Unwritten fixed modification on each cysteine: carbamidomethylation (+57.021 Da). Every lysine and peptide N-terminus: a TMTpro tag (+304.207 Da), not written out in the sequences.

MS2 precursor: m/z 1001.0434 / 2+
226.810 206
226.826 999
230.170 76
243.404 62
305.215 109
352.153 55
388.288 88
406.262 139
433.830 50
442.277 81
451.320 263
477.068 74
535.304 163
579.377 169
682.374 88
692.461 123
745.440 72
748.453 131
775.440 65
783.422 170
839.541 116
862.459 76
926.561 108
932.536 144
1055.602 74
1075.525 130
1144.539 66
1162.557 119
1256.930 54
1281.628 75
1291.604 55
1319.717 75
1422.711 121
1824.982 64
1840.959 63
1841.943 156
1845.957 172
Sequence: TEFTYESFIQK, 99%
Mods: only the fixed ones | Calculated monoisotopic mass: 2000.0752 Da | Precursor mass error: -1.5 ppm | Share of listed intensity explained: 41% | Species: Bdellovibrio bacteriovorus | Measured neutral mass: 2000.072 Da | Residues the ladder does not order: none
Annotation: {"305.215": "tag ion", "406.262": "b1", "451.320": "y1", "535.304": "b2", "579.377": "y2", "682.374": "b3", "692.461": "y3", "783.422": "b4", "926.561": "y5", "1055.602": "y6", "1075.525": "b6", "1144.539": "b7-18", "1162.557": "b7", "1291.604": "b8-18", "1319.717": "y8", "1422.711": "b9"}

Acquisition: The sample under study is from Bdellovibrio bacteriovorus HD100. The sample: strain: HD100 and K-12 MG1655; material: cell pellet; genotype: wild type; medium: Ca/HEPES buffer. Protein digestion was performed with trypsin. For these measurements the instrument was Orbitrap Fusion Lumos.